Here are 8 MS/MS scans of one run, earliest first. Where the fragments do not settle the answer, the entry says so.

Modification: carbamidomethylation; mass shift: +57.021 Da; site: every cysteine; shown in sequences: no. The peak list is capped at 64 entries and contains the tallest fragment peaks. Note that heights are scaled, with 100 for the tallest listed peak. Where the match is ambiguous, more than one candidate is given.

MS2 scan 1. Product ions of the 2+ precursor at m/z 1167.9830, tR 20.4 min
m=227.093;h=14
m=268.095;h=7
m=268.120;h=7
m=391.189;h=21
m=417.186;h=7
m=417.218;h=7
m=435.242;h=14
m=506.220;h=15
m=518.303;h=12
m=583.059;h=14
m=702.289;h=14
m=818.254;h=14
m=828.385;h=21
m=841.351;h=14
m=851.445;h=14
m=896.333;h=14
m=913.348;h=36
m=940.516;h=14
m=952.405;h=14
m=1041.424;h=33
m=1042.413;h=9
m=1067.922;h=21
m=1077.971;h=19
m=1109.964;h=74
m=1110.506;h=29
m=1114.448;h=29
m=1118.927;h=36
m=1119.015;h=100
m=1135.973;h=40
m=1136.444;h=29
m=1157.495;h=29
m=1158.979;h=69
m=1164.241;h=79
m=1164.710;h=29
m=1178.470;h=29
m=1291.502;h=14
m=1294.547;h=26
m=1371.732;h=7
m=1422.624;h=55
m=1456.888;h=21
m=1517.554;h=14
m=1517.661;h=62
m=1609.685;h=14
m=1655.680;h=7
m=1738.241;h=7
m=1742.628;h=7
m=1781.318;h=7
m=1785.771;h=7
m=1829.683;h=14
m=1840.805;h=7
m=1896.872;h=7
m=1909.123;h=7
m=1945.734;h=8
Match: TVFSESS(ph)PELHGAPM(ox)YDSER [0.45]; TVFS(ph)ESSPELHGAPM(ox)YDSER [0.20]; TVFSES(ph)SPELHGAPM(ox)YDSER [0.15]; T(ph)VFSESSPELHGAPM(ox)YDSER [0.05]
These differ only in where the modification sits.
Marked peaks under the best match: y3 (391.189), y4 (506.220), y9 (1041.424), y10 (1178.470), y13 (1517.661), y18 2+ (1067.922), b10 (1157.495), b11 (1294.547), y7-NH3 (896.333), y12-NH3 2+ (702.289), b4-H2O (417.218), p-H3PO4 2+ (1119.015), p-CH4SO 2+ (1135.973), p-H2O 2+ (1158.979)

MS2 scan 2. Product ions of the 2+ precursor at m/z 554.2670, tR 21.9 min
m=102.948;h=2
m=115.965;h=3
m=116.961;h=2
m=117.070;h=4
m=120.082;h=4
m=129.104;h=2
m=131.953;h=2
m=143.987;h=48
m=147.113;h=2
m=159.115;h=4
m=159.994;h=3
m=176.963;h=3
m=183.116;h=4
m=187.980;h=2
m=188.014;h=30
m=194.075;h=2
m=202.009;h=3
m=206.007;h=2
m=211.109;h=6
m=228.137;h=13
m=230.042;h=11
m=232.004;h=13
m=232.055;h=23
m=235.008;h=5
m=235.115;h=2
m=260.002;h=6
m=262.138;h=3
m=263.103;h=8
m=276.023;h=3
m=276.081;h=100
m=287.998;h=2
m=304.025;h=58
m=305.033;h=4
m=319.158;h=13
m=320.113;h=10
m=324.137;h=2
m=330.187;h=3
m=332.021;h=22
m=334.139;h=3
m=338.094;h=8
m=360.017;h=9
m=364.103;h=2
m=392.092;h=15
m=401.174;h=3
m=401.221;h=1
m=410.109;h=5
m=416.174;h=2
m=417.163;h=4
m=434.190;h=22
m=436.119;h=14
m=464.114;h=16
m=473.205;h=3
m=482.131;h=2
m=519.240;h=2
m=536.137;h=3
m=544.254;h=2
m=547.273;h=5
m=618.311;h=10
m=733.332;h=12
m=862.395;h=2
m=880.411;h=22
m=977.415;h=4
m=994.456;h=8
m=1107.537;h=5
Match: NIFDDIQDK [0.90]
Elemental formula: C48H74N12O18 | Bond coverage: 5 of 8
Marked peaks: y1 (147.113), y2 (262.138), y5 (618.311), y6 (733.332), y7 (880.411), b2 (228.137), y7-H2O (862.395), b2-NH3 (211.109), b4-NH3 (473.205), p (1107.537), immonium F (120.082)

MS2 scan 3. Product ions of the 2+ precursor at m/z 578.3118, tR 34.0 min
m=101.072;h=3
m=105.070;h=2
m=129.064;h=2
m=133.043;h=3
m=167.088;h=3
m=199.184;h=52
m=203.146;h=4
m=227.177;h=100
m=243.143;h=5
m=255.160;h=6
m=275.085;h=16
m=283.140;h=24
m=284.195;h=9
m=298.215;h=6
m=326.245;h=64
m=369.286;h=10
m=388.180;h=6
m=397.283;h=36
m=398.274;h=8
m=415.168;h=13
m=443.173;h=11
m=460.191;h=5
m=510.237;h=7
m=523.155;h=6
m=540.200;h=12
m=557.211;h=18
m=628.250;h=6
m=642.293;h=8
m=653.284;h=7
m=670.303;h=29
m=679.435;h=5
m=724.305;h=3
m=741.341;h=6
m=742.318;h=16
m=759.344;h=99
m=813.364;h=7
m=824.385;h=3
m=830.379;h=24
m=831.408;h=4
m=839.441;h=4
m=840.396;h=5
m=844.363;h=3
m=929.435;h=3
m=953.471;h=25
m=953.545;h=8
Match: IIGLVY(ph)ELR [0.80]; something else [0.20]
Marked peaks: y5 (759.344), y7 (929.435), b2 (227.177), b3 (284.195), b4 (397.283), y5-H2O (741.341), y5-NH3 (742.318), a2 (199.184), a4 (369.286)

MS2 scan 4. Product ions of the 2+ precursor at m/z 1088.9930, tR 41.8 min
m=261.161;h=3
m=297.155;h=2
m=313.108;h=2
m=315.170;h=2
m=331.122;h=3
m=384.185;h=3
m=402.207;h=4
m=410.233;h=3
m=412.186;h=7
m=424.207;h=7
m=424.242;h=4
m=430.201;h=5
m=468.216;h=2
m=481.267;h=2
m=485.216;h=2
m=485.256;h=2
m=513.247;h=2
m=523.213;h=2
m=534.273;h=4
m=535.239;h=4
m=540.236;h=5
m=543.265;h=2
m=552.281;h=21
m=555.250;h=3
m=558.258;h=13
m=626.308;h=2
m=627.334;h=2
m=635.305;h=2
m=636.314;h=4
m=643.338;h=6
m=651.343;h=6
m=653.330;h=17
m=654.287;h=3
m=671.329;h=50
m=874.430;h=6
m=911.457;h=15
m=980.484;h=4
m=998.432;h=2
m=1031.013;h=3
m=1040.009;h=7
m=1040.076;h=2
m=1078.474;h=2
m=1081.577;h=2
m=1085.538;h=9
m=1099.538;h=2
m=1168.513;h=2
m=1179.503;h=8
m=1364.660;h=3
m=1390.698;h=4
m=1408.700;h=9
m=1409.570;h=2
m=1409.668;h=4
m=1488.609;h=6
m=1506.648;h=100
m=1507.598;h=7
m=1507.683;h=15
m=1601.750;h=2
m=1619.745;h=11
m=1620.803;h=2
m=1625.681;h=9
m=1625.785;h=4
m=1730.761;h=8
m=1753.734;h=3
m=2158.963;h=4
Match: AGDSVQLPTETS(ph)PYVQYNK [0.98]
Elemental formula: C92H142N23O36P | Bond coverage: 12 of 18
Marked peaks: y2 (261.161), y4 (552.281), y5 (651.343), y7 (911.457), y8 (1078.474), y9 (1179.503), y11 (1409.570), y12 (1506.648), y13 (1619.745), b4 (331.122), b5 (430.201), b6 (558.258), b7 (671.329), b11 (1099.538), b15 (1625.681), b16 (1753.734), y12-H3PO4 (1408.700), y13-H2O (1601.750), y14-NH3 (1730.761), b4-H2O (313.108), b5-H2O (412.186), b6-H2O (540.236), b7-H2O (653.330), b10-H2O (980.484), a7 (643.338), p-H3PO4 2+ (1040.009)

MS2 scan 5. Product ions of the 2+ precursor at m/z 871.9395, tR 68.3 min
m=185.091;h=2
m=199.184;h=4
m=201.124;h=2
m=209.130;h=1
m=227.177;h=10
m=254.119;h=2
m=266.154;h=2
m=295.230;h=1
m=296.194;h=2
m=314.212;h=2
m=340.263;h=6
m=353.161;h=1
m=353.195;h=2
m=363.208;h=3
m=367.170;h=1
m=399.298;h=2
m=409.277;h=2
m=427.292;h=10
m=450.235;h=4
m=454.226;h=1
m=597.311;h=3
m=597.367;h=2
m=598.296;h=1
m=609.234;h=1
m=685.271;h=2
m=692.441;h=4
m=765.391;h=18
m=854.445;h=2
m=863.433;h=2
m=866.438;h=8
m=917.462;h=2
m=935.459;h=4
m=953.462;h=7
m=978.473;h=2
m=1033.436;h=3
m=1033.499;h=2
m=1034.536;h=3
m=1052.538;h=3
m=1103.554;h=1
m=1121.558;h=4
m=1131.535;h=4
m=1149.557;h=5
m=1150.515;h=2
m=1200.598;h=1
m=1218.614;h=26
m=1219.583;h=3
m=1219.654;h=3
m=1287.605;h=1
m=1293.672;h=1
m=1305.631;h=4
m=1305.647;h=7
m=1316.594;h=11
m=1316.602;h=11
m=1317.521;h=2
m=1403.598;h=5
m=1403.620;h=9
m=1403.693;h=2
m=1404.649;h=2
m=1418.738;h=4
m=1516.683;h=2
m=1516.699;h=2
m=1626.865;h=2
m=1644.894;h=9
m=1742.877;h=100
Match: LLISPS(ph)VSTPAFSSTR [0.90]; LLISPSVS(ph)TPAFSSTR [0.10]
These differ only in where the modification sits.
Elemental formula: C74H124N19O27P | Bond coverage: 8 of 15
Marked peaks under the best match: y4 (450.235), y7 (765.391), y8 (866.438), y9 (953.462), y10 (1052.538), y12 (1316.594), y13 (1403.620), y14 (1516.699), b2 (227.177), b3 (340.263), b4 (427.292), b9 (978.473), b12 (1293.672), y9-H2O (935.459), y10-H2O (1034.536), y11-H3PO4 (1121.558), y12-H3PO4 (1218.614), y13-H3PO4 (1305.647), y14-H3PO4 (1418.738), b4-H2O (409.277), b7-H3PO4 (692.441), a2 (199.184), a4 (399.298), p-NH3 2+ (863.433), p (1742.877), internal-SP (185.091), internal-IS (201.124)

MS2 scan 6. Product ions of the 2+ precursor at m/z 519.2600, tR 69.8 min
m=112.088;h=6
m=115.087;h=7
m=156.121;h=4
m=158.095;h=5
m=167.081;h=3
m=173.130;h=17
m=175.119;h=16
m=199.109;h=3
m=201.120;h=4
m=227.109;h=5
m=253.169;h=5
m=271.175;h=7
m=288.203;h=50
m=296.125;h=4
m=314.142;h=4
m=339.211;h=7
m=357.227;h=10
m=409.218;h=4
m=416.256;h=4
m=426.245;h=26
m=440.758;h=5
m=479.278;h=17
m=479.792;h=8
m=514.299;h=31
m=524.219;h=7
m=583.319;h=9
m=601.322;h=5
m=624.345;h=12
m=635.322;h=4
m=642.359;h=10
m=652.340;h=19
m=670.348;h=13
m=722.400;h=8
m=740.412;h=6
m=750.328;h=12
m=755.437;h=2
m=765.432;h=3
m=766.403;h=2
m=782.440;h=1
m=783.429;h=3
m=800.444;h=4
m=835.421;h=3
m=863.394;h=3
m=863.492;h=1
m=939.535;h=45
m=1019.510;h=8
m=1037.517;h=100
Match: LS(ph)SREPLR [0.40]; LSS(ph)REPLR [0.30]; LSS(ph)RPELR [0.20]
Marked peaks under the best match: y1 (175.119), y2 (288.203), y4 (514.299), b4 (524.219), b6 (750.328), b7 (863.394), y1-NH3 (158.095), y2-NH3 (271.175), y6-NH3 (740.412), b4-H3PO4 (426.245), b6-H3PO4 (652.340), b7-H3PO4 (765.432), p (1037.517), immonium R-NH3 (112.088)

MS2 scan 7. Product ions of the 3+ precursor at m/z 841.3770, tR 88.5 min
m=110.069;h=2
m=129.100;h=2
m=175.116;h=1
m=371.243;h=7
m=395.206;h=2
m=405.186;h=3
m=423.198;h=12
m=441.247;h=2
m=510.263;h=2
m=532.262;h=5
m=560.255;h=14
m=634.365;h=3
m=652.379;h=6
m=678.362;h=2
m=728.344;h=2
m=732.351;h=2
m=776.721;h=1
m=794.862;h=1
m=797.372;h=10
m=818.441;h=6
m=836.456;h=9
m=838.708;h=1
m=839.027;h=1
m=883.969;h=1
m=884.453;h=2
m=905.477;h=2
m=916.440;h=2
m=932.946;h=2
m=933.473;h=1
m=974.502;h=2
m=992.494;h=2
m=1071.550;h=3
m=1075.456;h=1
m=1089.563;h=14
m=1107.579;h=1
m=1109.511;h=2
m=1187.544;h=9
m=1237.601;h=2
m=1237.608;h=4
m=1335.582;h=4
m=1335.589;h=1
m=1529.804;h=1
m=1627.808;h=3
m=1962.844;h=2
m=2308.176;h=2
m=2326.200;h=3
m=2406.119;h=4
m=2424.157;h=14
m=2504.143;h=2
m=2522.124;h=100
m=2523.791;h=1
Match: (ac)-AATHHPAS(ph)PTGGKPSS(ph)PSPPSPVR [0.45]; (ac)-AATHHPAS(ph)PTGGKPSSPS(ph)PPSPVR [0.30]; (ac)-AATHHPAS(ph)PTGGKPSSPSPPS(ph)PVR [0.10]; something else [0.15]
These differ only in where the modification sits.
Marked peaks under the best match: y1 (175.116), y3 (371.243), y6 (652.379), y8 (836.456), y11 (1187.544), y16 (1627.808), y19 (1962.844), b4 (423.198), b5 (560.255), b7 (728.344), b13 (1335.582), y4-NH3 (441.247), y6-H2O (634.365), y8-H2O (818.441), y9-H3PO4 (905.477), y11-H3PO4 (1089.563), y16-H3PO4 (1529.804), y19-H3PO4 2+ (932.946), b4-H2O (405.186), b8-H3PO4 (797.372), b10-H2O (1075.456), b12-H3PO4 (1109.511), b13-H3PO4 (1237.608), b16-H3PO4 2+ (794.862), a4 (395.206), a5 (532.262), p (2522.124), immonium H (110.069)

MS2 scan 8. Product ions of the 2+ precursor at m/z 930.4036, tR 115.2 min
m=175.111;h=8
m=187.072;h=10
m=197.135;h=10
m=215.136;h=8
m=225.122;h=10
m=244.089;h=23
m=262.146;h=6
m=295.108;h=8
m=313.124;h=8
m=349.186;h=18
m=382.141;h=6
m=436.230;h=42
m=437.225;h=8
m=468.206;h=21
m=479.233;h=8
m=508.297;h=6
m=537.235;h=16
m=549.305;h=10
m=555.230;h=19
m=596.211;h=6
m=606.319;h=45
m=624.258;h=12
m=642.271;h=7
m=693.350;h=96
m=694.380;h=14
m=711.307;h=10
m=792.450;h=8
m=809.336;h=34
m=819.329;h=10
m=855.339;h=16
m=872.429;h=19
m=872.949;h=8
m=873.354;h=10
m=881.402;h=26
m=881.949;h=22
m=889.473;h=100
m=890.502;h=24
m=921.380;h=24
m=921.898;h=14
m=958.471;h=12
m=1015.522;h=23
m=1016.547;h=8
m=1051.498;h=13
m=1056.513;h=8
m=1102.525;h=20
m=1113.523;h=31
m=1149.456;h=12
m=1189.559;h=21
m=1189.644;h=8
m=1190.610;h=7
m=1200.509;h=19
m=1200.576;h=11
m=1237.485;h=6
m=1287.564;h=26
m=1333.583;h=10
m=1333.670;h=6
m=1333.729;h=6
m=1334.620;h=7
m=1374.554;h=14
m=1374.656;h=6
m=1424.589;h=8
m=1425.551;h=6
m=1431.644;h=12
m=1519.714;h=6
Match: ELGEGSSSGS(ph)PVSGLSSSR [0.95]
Elemental formula: C70H119N22O35P | Bond coverage: 9 of 18
Marked peaks: y3 (349.186), y5 (549.305), y6 (606.319), y7 (693.350), y9 (889.473), y12 (1200.509), y13 (1287.564), y17 2+ (809.336), b15 (1424.589), y9-H2O 2+ (436.230), y11-H3PO4 (1015.522), y13-H3PO4 (1189.559), y17-H3PO4 (1519.714), b2-H2O (225.122), b5-H2O (468.206), b6-H2O (555.230), b7-H2O (642.271), b10-H3PO4 (873.354), b12-H2O (1149.456), a2 (215.136), p-H3PO4 2+ (881.402), p-NH3 2+ (921.898), internal-GE (187.072)

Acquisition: The study asks how abscisic acid signalling through protein phosphorylation changes during after-ripening, when barley seed dormancy is lost. Phosphoproteomes of embryos from barley grains were compared. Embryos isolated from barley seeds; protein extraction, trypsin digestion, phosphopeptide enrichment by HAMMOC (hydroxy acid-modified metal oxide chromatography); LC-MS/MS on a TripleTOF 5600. Recorded for this sample: organism: Hordeum vulgare; material: seed embryo; extract: phosphopeptide enrichment (HAMMOC). The digest was prepared with trypsin. Instrument: TripleTOF 5600.